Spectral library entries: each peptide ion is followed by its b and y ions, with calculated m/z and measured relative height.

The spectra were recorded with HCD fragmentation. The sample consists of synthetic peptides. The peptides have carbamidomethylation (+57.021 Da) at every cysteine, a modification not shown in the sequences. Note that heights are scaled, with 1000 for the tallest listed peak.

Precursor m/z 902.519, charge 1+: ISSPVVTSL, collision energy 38
132.102;49 y1
201.123;1000 b2
219.134;683 y2
288.155;317 b3
320.182;268 y3
385.208;390 b4
419.250;98 y4
484.277;561 b5
583.345;122 b6
615.371;146 y6

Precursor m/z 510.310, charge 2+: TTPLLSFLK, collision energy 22
203.103;200 b2
409.263;1000 y7²⁺
459.787;20 y8²⁺
494.297;10 y4
607.381;30 y5
720.465;10 y6
817.518;330 y7

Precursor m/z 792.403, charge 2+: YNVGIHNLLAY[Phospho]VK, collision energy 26
147.113;220 y1
246.181;230 y2
278.114;490 b2
377.182;120 b3
434.203;200 b4
489.211;260 y3
519.263;160 y8²⁺
547.287;130 b5
548.301;90 b10²⁺
560.248;290 y4
575.805;70 y9²⁺
604.315;470 y10²⁺
653.850;1000 y11²⁺
669.816;350 b11²⁺
673.332;240 y5
684.346;250 b6
710.871;330 y12²⁺
786.416;200 y6
798.389;100 b7
900.459;390 y7
911.473;210 b8
1024.557;250 b9
1037.518;870 y8
1095.595;250 b10
1150.602;130 y9
1207.624;440 y10
1306.692;110 y11
1338.624;310 b11
1437.693;210 b12

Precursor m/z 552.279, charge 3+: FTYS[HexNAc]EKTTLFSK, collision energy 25
147.113;110 y1
234.145;260 y2
249.123;590 b2
381.213;140 y3
412.187;20 b3
494.297;60 y4
595.345;80 y5
622.324;180 y9²⁺
696.393;170 y6
703.856;1000 y10²⁺
754.380;320 y11²⁺
824.488;170 y7
953.530;110 y8

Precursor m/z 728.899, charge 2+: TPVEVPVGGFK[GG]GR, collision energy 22
175.119;10 y1
199.108;20 b2
232.140;10 y2
298.176;50 b3
427.219;190 b4
466.259;40 y8²⁺
515.793;20 y9²⁺
526.287;560 b5
623.340;20 b6
629.849;40 y11²⁺
678.368;60 y5
722.408;40 b7
735.390;60 y6
834.458;20 y7
931.511;1000 y8
1030.579;110 y9
1159.622;90 y10
1258.690;20 y11

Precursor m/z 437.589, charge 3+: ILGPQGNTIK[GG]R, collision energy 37
175.119;560 y1
227.175;230 b2
265.674;10 y3²⁺
284.197;80 b3
381.250;20 b4
417.257;750 y2
514.286;180 y8²⁺
530.341;410 y3
542.797;30 y9²⁺
631.389;430 y4
745.432;320 y5
781.420;10 b8
802.453;1000 y6
930.512;370 y7
1027.564;20 y8
1084.586;30 y9

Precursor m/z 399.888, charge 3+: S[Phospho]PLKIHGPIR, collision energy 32
175.119;220 y1
193.132;90 y3²⁺
221.642;50 y4²⁺
288.203;90 y2
290.172;370 y5²⁺
346.714;100 y6²⁺
385.256;340 y3
410.761;200 y7²⁺
442.277;1000 y4
467.303;150 y8²⁺
515.830;50 y9²⁺
579.336;480 y5
692.420;240 y6
820.515;50 y7
933.599;10 y8

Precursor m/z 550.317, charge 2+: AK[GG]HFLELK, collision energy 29
147.113;460 y1
260.197;600 y2
314.182;250 b2
356.200;10 b5²⁺
389.239;130 y3
393.729;130 y6²⁺
420.722;70 b6²⁺
451.241;180 b3
477.264;60 b7²⁺
502.324;200 y4
514.798;230 y7²⁺
598.310;100 b4
649.392;310 y5
711.394;160 b5
786.451;1000 y6
840.436;520 b6
953.520;290 b7
1028.589;10 y7

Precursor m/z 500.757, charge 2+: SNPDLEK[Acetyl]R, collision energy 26
175.119;20 y1
202.082;160 b2
345.224;40 y2
400.219;1000 y6²⁺
457.241;10 y7²⁺
474.267;80 y3
587.351;110 y4
702.378;90 y5
799.431;420 y6